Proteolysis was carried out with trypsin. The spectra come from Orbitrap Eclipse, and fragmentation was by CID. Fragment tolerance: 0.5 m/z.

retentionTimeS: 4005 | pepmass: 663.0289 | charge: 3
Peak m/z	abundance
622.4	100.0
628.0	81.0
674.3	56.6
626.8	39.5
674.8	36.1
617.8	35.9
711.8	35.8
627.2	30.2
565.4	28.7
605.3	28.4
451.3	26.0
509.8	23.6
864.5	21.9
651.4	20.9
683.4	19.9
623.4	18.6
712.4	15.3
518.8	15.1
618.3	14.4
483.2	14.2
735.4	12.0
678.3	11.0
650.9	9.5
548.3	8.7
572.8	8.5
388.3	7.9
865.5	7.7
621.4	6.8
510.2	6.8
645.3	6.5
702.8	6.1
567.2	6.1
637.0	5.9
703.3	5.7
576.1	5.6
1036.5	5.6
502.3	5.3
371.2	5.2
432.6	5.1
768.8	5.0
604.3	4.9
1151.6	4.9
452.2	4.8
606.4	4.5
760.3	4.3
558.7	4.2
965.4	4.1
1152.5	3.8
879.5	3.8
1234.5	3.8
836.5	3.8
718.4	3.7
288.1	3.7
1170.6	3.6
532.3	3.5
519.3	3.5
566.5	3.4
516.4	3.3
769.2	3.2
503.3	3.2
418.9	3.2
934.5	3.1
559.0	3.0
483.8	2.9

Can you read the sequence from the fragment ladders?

The uncharged mass of the precursor at m/z 663.0289 (3+) is 1986.065 Da.

y-ion series, C-terminus onward, starting at 19.018 (water plus a proton):
y1 451.3: +432.3 = K(+304.21)
y2 565.4: +114.1 = N
y3 622.4: +57.0 = G
y4 735.4: +113.0 = L/I
y5 836.5: +101.1 = T
Delta (MH+ - last y): 1150.6 = a gap that this step does not resolve

b ions, from the N-terminus, starting at a proton (1.007):
b(n) 678.3: +677.3 = a gap that this step does not resolve
b(n) 864.5: +186.2 = W
b(n) 965.4: +100.9 = T
b(n) 1036.5: +71.1 = A
b(n) 1151.6: +115.1 = D

From these steps alone: <677.3>WTADTLGNK(+304.21). L is written for L/I.

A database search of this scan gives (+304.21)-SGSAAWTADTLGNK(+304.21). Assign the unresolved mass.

Gap 677.3 -> (+304.21)-SGSAA (677.367)
The peptide's calculated mass is 1986.067 Da.

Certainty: 0.99
Assigned peaks:
622.4 y3
674.3 b11-H2O 2+
626.8 b10 2+
617.8 b10-H2O 2+
711.8 b12 2+
565.4 y2
605.3 y3-NH3
451.3 y1
509.8 b8-H2O 2+
864.5 b6
683.4 b11 2+
623.4 y3 13C
518.8 b8 2+
483.2 b7 2+
735.4 y4
678.3 b5
548.3 y2-NH3
865.5 b6 13C
1036.5 b8
1151.6 b9
452.2 y1 13C
606.4 y3-NH3 13C
965.4 b7
1152.5 b9 13C
836.5 y5
718.4 y4-NH3
566.5 y2 13C
418.9 y5 2+
934.5 y6-NH3